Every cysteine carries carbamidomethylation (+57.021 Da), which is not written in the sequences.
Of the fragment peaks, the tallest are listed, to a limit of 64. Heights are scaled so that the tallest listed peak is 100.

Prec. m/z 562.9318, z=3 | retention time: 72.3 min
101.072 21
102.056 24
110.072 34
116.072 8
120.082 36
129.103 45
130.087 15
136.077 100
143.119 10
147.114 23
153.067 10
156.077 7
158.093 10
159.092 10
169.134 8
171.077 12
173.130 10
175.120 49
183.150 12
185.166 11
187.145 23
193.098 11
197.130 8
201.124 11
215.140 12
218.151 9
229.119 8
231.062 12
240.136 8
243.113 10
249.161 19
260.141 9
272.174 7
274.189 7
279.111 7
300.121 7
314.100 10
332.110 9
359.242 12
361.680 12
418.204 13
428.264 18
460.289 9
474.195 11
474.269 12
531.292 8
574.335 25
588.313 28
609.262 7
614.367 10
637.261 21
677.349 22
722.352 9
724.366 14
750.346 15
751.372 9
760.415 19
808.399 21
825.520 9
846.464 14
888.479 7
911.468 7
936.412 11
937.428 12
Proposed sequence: SDRDYLEGYNDALR - near certain
Molecular formula: C71H107N21O27
Matched intensity: 34%
Bond coverage: 9 of 13
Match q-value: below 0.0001
Neutral mass: 1685.774 Da
Ion assignments:
ion	m/z
y1	175.120
y3	359.242
y4	474.269
y5	588.313
y6	751.372
y7	808.399
b4	474.195
b5	637.261
b6	750.346
b8	936.412
y1-NH3	158.093
a5	609.262
a6	722.352
immonium E	102.056
immonium Y	136.077

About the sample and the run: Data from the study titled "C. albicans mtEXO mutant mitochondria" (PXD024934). The biological material was derived from Candida albicans. Conditions of this sample: material: isolated mitochondria; extract: FASP trypsin digest. Protease used: trypsin. Acquisition details: instrument LTQ Orbitrap Elite, fragmentation HCD.